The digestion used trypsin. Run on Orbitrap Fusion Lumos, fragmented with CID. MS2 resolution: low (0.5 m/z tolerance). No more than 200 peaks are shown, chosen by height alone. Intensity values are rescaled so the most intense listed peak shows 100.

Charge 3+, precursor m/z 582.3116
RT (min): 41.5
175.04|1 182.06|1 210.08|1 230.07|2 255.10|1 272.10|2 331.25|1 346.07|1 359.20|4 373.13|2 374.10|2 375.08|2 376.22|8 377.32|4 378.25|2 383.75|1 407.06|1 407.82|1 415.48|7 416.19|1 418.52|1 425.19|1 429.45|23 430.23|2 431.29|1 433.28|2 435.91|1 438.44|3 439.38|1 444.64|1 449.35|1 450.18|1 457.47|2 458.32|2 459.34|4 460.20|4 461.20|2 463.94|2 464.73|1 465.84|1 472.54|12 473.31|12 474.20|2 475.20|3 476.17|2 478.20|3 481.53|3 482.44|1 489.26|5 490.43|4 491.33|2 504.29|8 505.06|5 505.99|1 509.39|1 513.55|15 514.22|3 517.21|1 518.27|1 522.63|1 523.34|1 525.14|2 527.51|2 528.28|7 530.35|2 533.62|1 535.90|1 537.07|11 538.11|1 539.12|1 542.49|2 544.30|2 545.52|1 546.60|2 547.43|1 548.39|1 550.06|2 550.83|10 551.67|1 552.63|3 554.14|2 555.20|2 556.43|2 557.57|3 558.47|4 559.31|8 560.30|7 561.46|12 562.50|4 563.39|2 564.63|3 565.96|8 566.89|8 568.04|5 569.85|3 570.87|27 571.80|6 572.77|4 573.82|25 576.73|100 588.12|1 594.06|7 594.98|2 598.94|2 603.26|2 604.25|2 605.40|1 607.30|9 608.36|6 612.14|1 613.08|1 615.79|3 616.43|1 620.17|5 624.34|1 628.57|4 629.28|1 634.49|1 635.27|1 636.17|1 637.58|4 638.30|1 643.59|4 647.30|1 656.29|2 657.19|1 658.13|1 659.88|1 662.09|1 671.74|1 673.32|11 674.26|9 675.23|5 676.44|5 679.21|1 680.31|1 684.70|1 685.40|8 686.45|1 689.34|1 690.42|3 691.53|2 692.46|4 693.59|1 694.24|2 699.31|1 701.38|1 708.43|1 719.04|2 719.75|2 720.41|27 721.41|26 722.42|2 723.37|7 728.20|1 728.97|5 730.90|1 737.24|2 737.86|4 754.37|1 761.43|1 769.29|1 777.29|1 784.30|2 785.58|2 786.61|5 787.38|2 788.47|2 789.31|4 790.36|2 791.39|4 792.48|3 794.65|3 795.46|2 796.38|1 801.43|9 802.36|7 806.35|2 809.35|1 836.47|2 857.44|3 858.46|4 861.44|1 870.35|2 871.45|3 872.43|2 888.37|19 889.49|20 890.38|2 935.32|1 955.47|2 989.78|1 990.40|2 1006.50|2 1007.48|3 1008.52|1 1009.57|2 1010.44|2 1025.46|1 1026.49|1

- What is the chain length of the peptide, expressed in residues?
  Length: 13 residues.

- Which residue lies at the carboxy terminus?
  Arginine [R].

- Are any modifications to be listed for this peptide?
  Yes, the following: a TMT 6/10/11-plex tag on the N-terminus.

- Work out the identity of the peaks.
  precursor-H2O³⁺ (576.73), b_4 (720.41), b_5²⁺ or y_11³⁺ (429.45), y_8 (888.37), y_9²⁺ (513.55), y_12³⁺ or b_6²⁺ (472.54), y_6 (673.32), b_7²⁺ (537.07), y_7 (801.43), b_3 (607.30), y_9-H2O²⁺ (504.29), y_5 (559.31), b_2 (460.20), y_3 (359.20), b_5 (857.44)

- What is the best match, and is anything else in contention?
  (tmt)-TEFLHSQNSLSPR, probability 99%

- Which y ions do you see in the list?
  y3, y5, y6, y7, y8 and y9.

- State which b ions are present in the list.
  b2, b3, b4, b5 and b7.

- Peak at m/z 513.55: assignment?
  The annotation at m/z 513.55 is y_9²⁺, which stands for the last 9 residues (HSQNSLSPR), charge 2+.

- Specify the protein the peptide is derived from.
  Signal-induced proliferation-associated protein 1 (SIPA1, Q96FS4), residues 829 to 841.